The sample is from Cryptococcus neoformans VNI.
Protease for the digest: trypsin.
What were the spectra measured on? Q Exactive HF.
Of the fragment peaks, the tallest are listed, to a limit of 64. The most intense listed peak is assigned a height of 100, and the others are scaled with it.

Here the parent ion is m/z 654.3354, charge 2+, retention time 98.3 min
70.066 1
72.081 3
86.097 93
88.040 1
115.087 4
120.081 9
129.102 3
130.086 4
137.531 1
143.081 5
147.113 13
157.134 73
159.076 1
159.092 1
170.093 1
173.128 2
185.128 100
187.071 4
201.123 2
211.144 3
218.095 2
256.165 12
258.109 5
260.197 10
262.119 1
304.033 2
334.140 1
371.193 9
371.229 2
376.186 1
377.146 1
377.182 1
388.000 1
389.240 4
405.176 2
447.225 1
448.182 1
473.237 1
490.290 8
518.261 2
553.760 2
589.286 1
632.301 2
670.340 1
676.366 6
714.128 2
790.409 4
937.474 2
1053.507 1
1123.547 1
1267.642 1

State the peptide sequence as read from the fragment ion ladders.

Precursor record: m/z 654.3354 | charge 2+ | neutral mass 1306.656 Da.

y ions: C-terminus first, starting mass water plus a proton (19.018):
y1 147.113: +128.095 = K
y2 260.197: +113.084 = L/I
y3 389.240: +129.043 = E
y4 490.290: +101.050 = T
y5 676.366: +186.076 = W
y6 790.409: +114.043 = N
y7 937.474: +147.065 = F
y? 1123.547: +186.073 = possibly W, or A + D, or E + G
Gap between the last y ion and the whole peptide (MH+): 184.12 = possibly A + L/I

b series, N-terminal residue first, counted from a proton (1.007):
b2 185.128: +184.121 = possibly A + L/I
b3 256.165: +71.037 = A
b4 371.193: +115.028 = D
b5 518.261: +147.068 = F
b6 632.301: +114.040 = N

What the steps support is <184.121>ADFNWTELK; they leave the rest open. L is written for L/I.

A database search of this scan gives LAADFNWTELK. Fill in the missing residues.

The gap of 184.121 is LA, calculated 184.121.
Peptide mass: 1306.656 Da (calculated).

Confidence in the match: 99%
Annotated peaks: {"86.097": "imm(L/I)", "88.040": "imm(D)", "115.087": "int AA-CO", "120.081": "imm(F)", "129.102": "y1-H2O", "130.086": "y1-NH3", "143.081": "int AA", "147.113": "y1", "157.134": "a2", "159.076": "int AD-CO", "159.092": "imm(W)", "185.128": "b2", "187.071": "int AD", "256.165": "b3", "258.109": "int AAD", "260.197": "y2", "262.119": "int FN", "334.140": "int ADF", "371.193": "b4", "371.229": "y3-H2O", "377.146": "int DFN", "389.240": "y3", "405.176": "int AADF", "448.182": "int ADFN", "490.290": "y4", "518.261": "b5", "553.760": "y9-NH3^2+", "632.301": "b6", "676.366": "y5", "790.409": "y6", "937.474": "y7", "1123.547": "y9"}